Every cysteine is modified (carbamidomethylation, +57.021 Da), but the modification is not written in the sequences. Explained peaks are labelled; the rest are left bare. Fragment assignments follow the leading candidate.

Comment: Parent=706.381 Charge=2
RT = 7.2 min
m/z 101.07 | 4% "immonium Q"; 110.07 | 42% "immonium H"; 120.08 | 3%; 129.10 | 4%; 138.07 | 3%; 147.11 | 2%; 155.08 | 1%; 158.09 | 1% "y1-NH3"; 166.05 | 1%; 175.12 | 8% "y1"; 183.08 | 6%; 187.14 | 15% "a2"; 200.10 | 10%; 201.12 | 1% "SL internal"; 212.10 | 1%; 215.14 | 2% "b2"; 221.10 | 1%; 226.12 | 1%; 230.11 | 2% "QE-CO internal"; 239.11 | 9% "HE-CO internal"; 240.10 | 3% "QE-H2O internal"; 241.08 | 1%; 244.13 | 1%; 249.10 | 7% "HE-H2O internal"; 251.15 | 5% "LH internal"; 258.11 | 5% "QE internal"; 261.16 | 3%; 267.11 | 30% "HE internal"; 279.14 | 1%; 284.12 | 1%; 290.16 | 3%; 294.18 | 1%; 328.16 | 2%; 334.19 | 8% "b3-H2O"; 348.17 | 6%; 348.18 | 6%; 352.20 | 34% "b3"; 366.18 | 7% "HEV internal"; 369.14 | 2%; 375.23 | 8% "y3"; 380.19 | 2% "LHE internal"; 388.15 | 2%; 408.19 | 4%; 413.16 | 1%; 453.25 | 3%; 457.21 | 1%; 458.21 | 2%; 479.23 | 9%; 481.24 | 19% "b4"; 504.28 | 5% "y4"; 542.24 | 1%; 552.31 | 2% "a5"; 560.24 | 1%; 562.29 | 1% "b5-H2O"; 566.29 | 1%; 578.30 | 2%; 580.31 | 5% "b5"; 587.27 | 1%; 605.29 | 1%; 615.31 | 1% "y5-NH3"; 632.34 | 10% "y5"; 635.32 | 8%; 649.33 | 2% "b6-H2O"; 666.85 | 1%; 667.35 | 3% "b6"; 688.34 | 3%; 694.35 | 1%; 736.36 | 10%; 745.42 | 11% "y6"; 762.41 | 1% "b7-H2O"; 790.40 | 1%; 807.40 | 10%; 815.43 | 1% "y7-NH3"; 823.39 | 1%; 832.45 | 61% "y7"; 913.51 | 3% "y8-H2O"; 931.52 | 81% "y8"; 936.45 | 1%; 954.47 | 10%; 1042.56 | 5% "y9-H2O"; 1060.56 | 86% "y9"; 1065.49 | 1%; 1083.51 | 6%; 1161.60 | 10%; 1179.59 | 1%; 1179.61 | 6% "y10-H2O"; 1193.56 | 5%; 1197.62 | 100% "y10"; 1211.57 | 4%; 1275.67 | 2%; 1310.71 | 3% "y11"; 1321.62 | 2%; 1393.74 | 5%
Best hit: TLHEVSLQESIR (0.99)
Intensity explained: 77%
Bond coverage: 10 of 11
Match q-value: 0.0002
Order taken from the database: S10-I11

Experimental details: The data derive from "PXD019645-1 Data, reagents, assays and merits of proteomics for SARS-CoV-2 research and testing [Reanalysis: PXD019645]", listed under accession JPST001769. Peptides were produced with trypsin as the protease. Instrument | Orbitrap Fusion Lumos.